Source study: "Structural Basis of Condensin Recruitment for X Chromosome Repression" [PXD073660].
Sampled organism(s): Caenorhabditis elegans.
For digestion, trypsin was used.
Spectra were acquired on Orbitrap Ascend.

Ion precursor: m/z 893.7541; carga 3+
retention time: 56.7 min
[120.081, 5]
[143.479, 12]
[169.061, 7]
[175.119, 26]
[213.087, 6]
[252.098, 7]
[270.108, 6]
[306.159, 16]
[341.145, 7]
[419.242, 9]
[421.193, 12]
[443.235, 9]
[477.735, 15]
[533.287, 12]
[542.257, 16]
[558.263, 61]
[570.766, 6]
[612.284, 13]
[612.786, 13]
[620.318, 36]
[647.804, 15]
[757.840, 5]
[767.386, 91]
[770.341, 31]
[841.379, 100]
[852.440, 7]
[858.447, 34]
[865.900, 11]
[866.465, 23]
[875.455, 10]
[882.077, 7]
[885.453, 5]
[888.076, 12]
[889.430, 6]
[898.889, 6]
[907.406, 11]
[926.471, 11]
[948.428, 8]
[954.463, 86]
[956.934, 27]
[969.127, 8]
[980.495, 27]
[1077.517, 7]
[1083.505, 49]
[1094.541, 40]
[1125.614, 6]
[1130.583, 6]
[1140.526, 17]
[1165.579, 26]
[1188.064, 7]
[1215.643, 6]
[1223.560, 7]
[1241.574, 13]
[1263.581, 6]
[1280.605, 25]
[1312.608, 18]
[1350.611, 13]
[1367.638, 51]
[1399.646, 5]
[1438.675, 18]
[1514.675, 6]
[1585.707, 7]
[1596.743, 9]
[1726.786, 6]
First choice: [+57.0215]-RTQDPDAIEGTASDANNVFSNLMR
Confidence: tentative
Other candidates: RTQD[+57.0215]PDAIEGTASDANNVFSNLMR [speculative]
Too few site-determining ions to place the modification firmly.
Measured neutral mass: 2678.240 Da
Peak labels for the first candidate:
[120.081, 5] = immonium F
[143.479, 12] = ?
[169.061, 7] = ?
[175.119, 26] = y1
[213.087, 6] = int. DP
[252.098, 7] = ?
[270.108, 6] = ?
[306.159, 16] = y2
[341.145, 7] = int. QDP
[419.242, 9] = y3
[421.193, 12] = b7++
[443.235, 9] = b3
[477.735, 15] = b8++
[533.287, 12] = y4
[542.257, 16] = b9++
[558.263, 61] = b4
[570.766, 6] = b10++
[612.284, 13] = b11-H2O++
[612.786, 13] = b11-H2O++ iso1
[620.318, 36] = y5
[647.804, 15] = b12-H2O++
[757.840, 5] = b14++
[767.386, 91] = y6
[770.341, 31] = b6
[841.379, 100] = b7
[852.440, 7] = ?
[858.447, 34] = ?
[865.900, 11] = ?
[866.465, 23] = ?
[875.455, 10] = ?
[882.077, 7] = ?
[885.453, 5] = ?
[888.076, 12] = prec-NH3+++
[889.430, 6] = ?
[898.889, 6] = b17-NH3++
[907.406, 11] = b17++
[926.471, 11] = a8
[948.428, 8] = b18-NH3++
[954.463, 86] = b8
[956.934, 27] = b18++
[969.127, 8] = ?
[980.495, 27] = y8
[1077.517, 7] = y9-NH3
[1083.505, 49] = b9
[1094.541, 40] = y9
[1125.614, 6] = ?
[1130.583, 6] = ?
[1140.526, 17] = b10
[1165.579, 26] = y10
[1188.064, 7] = ?
[1215.643, 6] = ?
[1223.560, 7] = b11-H2O
[1241.574, 13] = b11
[1263.581, 6] = y11-NH3
[1280.605, 25] = y11
[1312.608, 18] = b12
[1350.611, 13] = y12-NH3
[1367.638, 51] = y12
[1399.646, 5] = b13
[1438.675, 18] = y13
[1514.675, 6] = b14
[1585.707, 7] = b15
[1596.743, 9] = y15
[1726.786, 6] = ?